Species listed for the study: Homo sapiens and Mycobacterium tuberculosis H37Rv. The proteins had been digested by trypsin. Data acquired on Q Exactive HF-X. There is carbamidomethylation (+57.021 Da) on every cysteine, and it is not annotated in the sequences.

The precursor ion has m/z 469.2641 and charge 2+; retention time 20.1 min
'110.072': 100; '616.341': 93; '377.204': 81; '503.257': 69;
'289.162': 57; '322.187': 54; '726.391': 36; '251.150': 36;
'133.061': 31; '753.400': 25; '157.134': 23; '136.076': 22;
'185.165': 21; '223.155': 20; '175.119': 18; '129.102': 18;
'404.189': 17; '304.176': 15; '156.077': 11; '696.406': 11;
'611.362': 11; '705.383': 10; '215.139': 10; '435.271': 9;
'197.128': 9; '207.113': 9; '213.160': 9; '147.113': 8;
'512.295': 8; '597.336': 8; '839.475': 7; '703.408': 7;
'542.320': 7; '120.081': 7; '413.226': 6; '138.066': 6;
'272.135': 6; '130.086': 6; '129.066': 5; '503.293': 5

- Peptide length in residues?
  It contains 9 residues.

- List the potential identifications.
  ALHLVDGGR (prob. 0.99)

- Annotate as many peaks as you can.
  [(110.072, "imm(H)"), (157.134, "a(2)"), (175.119, "y(1)"), (223.155, "internal-LH-CO"), (251.150, "internal-LH"), (272.135, "y(3)-NH3"), (289.162, "y(3)"), (304.176, "b(3)-H2O"), (322.187, "b(3)"), (377.204, "y(7)++"), (404.189, "y(4)"), (435.271, "b(4)"), (503.257, "y(5)"), (616.341, "y(6)"), (753.400, "y(7)")]
Probably mixed in: VLDVVHTR (2+, m/z 469.77): b(2) 213.160, y(3) 413.226, y(4) 512.295, y(5) 611.362, y(6) 726.391, y(7) 839.475